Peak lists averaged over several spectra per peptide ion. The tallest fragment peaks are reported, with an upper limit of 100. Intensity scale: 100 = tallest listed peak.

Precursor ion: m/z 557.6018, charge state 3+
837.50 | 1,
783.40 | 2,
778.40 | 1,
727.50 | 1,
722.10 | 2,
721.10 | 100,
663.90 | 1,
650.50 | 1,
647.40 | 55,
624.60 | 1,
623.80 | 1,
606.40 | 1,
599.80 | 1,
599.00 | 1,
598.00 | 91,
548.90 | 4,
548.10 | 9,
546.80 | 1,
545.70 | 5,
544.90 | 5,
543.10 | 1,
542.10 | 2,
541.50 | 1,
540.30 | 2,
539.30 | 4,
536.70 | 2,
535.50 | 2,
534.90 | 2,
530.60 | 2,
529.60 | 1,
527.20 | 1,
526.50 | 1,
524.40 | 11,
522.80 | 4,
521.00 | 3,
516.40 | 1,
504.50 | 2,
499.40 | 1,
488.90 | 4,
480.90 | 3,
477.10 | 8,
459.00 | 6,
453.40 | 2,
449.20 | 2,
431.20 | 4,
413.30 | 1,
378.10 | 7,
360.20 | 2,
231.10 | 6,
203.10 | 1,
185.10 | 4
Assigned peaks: y8²⁺ 453.40, y9²⁺ +A 488.90, y10²⁺ +A 524.40, y11²⁺ +F 598.00, y12²⁺ +V 647.40, y13²⁺ +F 721.10, b2 +DD 231.10, b3 +F 378.10, b4 +V 477.10, b3-H2O 360.20
Hits:
* DDFVFAASDDKELAK (confidence 0.99)
Elemental formula: C74H111N17O27
Calculated mass: 1669.7835 Da
Cleavages seen: 6 of 14
From protein: Putative protein disulfide-isomerase C1F5.02 (SPAC1F5.02, Q10057)
Location: 173-187
Organism: Schizosaccharomyces pombe
Order not shown by the fragments: S8-K15

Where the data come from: Origin (species): Schizosaccharomyces pombe. Frag. method: CID. Fragments were measured at unit resolution, so match them within 0.5 m/z.